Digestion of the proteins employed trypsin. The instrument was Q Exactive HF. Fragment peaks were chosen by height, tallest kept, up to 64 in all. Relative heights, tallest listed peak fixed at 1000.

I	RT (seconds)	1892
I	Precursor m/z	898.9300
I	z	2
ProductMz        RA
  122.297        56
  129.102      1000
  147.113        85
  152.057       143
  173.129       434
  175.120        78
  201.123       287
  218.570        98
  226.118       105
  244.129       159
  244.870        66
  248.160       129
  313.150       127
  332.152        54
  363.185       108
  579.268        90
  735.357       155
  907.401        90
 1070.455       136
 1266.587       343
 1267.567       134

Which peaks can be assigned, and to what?
y1 147.11, y2 248.16, y3 363.19, y5 579.27, y7 735.36, y9 907.40, y10 1070.46, y12 1266.59, b2 201.12, y1-H2O 129.10, a2 173.13, internal DK 244.13

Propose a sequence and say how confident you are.
TVSDKPVYGDGVTDDTK
Est. probability: 0.99